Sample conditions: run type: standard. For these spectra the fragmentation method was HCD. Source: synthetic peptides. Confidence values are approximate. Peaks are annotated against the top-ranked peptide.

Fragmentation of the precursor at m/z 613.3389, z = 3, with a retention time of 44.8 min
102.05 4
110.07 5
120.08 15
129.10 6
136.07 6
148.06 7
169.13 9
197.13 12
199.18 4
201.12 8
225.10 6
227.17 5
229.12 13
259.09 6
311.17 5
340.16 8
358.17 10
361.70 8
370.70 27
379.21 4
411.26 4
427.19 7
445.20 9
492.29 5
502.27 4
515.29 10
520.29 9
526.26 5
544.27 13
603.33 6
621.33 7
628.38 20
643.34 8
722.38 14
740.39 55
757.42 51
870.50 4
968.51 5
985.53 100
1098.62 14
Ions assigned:
y3 358.17
y4 445.20
y5 544.27
y6 643.34
y7 740.39
y7++ 370.70
y9 968.51
b5 515.29
b6 628.38
b7 757.42
b7++ 379.21
b8 870.50
b9 985.53
b10 1098.62
y1-H2O 102.05
y4-H2O 427.19
y5-H2O 526.26
y7-H2O 722.38
y7-H2O++ 361.70
int(PV-CO) 169.13
int(PV) 197.13
int(LS) 201.12
int(SH) 225.10
int(ID) 229.12
int(PVVSH) 520.29
int(PVVSHT) 621.33
imm(H) 110.07
Peptide matches: {"SRLSAIEIDIPVVSHTT": 0.99}
Monoisotopic mass: 1836.9945 Da | Precursor error: +0.2 ppm | Explained intensity: 84% | Bond coverage: 10 of 16 | Observed mass: 1836.995 Da